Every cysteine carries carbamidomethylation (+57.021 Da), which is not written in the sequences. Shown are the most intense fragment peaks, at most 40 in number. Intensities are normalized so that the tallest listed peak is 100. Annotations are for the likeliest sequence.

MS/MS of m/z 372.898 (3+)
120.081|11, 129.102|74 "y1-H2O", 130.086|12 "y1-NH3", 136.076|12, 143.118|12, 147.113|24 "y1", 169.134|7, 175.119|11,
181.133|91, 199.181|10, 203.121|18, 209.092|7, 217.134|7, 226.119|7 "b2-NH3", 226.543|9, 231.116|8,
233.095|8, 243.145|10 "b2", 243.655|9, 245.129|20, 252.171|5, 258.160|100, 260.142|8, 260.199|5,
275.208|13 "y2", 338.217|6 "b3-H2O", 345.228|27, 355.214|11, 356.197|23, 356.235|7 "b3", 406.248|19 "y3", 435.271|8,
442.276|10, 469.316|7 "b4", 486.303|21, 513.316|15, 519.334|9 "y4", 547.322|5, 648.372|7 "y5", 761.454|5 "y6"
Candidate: NKIIEIMKK, 0.99
PTMs: none | Formula: C50H93N13O13S | Explained intensity: 30% | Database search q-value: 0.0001 | Protein: Ribonuclease, Rne/Rng family (Ferpe_0374, H9UAH1) | Residues: 337-345 | Organism: Fervidobacterium pennivorans | Residues the ladder does not order: N1-K2

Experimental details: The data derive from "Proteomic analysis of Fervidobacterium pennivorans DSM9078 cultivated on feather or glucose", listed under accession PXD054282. Species sampled: Fervidobacterium pennivorans DSM 9078. Proteins were cut into peptides with trypsin. Instrument of acquisition: Orbitrap Exploris 480.